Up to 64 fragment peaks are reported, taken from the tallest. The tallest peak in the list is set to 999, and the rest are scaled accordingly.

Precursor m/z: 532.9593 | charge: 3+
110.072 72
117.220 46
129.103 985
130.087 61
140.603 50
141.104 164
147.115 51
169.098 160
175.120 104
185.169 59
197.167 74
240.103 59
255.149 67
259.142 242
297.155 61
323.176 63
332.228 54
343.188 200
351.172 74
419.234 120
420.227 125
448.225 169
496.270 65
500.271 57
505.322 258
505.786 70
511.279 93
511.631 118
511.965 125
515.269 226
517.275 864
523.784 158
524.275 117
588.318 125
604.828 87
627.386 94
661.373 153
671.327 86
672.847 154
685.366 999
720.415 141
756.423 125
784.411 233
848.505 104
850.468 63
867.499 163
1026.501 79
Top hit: M[+15.9949]KLH[+15.9949]ELKPAPGSTR
P(correct): 75%
Explained peaks:
- y1, 175.120
- y4, 420.227
- y5, 517.275
- y5^2, 259.142
- y6, 588.318
- y7, 685.366
- y7^2, 343.188
- y11^2, 604.828
- y12^2, 661.373
- b5, 671.327
- b6, 784.411
- b4-18, 524.275
- b6-64, 720.415
- b7-64, 848.505
- b8-18^2, 496.270
- precursor-64^3, 511.631
- PA-28 internal, 141.104
- PA internal, 169.098
- PAPG internal, 323.176
- Imm-H, 110.072
- precursor-64^3 13C, 511.965

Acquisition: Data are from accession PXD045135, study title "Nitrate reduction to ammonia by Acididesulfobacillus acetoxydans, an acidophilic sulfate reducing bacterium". Taxon: Acididesulfobacillus acetoxydans. Digested with trypsin. MS2 spectra: HCD, acquired on Orbitrap Exploris 480.